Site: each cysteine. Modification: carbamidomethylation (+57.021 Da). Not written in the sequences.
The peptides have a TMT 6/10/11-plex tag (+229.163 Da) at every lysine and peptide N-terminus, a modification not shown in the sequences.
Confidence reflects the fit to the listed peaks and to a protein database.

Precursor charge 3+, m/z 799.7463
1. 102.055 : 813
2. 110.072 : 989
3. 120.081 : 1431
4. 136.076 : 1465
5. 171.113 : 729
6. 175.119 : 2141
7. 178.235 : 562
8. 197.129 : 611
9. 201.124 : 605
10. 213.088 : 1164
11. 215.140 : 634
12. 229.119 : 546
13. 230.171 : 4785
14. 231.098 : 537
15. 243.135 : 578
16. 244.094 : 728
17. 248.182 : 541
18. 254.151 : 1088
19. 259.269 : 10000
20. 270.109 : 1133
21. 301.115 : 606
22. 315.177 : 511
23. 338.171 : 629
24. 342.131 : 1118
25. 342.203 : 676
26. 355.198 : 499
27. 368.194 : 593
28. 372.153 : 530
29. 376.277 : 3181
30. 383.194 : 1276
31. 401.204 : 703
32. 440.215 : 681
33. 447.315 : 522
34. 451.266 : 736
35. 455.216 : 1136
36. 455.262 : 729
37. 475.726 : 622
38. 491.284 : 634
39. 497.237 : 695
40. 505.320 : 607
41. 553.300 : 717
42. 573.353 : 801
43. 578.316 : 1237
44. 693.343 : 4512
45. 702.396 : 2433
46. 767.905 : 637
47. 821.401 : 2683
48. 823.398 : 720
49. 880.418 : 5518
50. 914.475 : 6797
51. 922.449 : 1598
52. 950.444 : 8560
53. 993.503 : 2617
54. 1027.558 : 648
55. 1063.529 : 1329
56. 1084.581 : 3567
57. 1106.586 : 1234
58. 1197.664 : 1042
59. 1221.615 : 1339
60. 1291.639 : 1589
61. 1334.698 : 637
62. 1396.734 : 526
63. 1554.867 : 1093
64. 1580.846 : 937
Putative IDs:
#1 GFGSDQEILDLIGENEYLR (prob. 0.99)
Modified residues: only the fixed ones
Elemental formula: C103[13C]4H166N25[15N]O36
Calculated monoisotopic mass: 2396.2063 Da
Matched intensity: 47%
Observed mass: 2396.217 Da
Specificity: one end was not made by the enzyme
Order taken from the database: G1-G3, E14-E16, Y17-L18
Fragment assignments:
- 102.055: imm E
- 120.081: imm F
- 136.076: imm Y
- 175.119: y1
- 230.171: cleaved tag
- 301.115: internal GEN
- 342.203: internal ILD
- 451.266: y3
- 491.284: b3
- 578.316: b4
- 693.343: b5
- 821.401: b6
- 823.398: y6
- 880.418: y7
- 922.449: a7
- 950.444: b7
- 993.503: y8
- 1063.529: b8
- 1106.586: y9
- 1221.615: y10
- 1291.639: b10
- 1334.698: y11

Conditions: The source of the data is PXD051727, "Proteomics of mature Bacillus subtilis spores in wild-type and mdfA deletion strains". Source organism: Bacillus subtilis PY79. The sample: strain: PY79; material: mature spores; extract: high pH reversed-phase peptide fraction; fraction: 3. Digestion of the proteins employed trypsin. The instrument was Orbitrap Fusion.